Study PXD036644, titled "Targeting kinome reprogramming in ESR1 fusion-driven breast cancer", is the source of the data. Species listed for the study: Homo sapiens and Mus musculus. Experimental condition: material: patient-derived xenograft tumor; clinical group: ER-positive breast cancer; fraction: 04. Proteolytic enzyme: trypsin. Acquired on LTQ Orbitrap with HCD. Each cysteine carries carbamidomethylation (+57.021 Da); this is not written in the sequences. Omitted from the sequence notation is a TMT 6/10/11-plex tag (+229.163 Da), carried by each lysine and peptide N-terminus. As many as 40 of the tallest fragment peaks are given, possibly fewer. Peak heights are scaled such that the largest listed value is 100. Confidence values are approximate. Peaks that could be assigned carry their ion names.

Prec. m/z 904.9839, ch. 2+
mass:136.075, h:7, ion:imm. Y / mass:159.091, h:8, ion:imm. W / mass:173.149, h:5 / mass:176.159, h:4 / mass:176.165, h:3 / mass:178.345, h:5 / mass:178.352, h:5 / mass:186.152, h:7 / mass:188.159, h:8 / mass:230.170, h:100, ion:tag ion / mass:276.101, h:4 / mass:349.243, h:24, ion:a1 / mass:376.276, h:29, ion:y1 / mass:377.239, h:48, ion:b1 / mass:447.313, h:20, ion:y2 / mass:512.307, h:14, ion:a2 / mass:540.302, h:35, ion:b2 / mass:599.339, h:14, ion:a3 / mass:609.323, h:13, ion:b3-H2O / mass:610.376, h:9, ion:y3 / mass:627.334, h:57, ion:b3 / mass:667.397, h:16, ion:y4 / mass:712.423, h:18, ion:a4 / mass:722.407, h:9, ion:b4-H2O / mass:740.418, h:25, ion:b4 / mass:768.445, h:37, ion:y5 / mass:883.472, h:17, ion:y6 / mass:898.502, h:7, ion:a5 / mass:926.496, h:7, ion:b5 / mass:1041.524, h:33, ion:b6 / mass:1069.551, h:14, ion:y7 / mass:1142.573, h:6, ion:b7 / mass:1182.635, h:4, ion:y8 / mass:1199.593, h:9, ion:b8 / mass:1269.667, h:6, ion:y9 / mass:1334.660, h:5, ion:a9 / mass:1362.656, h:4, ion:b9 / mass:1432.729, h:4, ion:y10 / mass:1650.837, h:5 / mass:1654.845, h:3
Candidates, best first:
1. FYSLWDTGYAK 99%
Modifications: only the fixed ones; Calculated monoisotopic mass: 1807.9551 Da; Error: -1.0 ppm; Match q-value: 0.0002